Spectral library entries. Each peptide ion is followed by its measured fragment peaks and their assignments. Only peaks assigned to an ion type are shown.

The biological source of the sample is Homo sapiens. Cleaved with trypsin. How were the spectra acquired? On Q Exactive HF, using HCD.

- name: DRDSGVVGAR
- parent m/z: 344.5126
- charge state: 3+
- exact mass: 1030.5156
158.093 ... 271 y(1)-NH3
175.119 ... 502 y(1)
246.154 ... 77 y(2)
255.109 ... 69 b(2)-NH3
303.178 ... 999 y(3)
402.246 ... 677 y(4)
503.221 ... 219 a(5)
531.216 ... 623 b(5)
602.289 ... 498 a(6)
630.286 ... 318 b(6)
END
Match confidence: near certain

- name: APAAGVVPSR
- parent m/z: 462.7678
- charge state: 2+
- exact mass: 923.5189
141.102 ... 745 a(2)
158.092 ... 109 y(1)-NH3
169.097 ... 999 b(2)
175.119 ... 342 y(1)
240.134 ... 564 b(3)
311.172 ... 117 b(4)
342.178 ... 248 y(3)-NH3
359.204 ... 306 y(3)
427.248 ... 166 y(9)²⁺
441.242 ... 46 y(4)-NH3
458.272 ... 306 y(4)
614.363 ... 764 y(6)
685.400 ... 978 y(7)
756.437 ... 890 y(8)
END
Match confidence: near certain